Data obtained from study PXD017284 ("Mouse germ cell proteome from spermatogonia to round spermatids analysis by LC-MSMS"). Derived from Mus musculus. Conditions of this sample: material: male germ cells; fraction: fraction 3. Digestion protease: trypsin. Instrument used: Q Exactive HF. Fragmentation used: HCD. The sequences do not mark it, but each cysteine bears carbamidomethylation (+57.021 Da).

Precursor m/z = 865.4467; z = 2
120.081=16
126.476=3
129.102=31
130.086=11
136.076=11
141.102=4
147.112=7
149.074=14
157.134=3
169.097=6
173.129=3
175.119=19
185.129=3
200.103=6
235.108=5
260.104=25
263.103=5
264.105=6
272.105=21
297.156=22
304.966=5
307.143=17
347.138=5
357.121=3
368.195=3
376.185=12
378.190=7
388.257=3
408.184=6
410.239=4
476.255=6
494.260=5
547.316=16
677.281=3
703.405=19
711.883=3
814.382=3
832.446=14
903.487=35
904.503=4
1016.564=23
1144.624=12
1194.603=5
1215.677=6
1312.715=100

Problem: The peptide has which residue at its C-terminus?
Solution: The residue is arginine (R).

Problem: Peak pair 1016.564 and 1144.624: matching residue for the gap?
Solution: Peak-to-peak difference 128.060; matches glutamine (Q), residue mass 128.059.

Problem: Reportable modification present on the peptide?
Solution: No, none to report.

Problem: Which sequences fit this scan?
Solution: ASMQPAQIAEGVGITTR
Probability correct: 0.99

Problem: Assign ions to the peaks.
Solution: int PA-CO 141.102; int IA-CO 157.134; int PA 169.097; y1 175.119; int IA 185.129; int AQ 200.103; int MQ 260.104; b3-H2O 272.105; int QPA 297.156; int SMQ 347.138; int PAQI 410.239; y5 547.316; y7 703.405; y14-H2O^2+ 711.883; y8 832.446; y9 903.487; y10 1016.564; y11 1144.624; y13 1312.715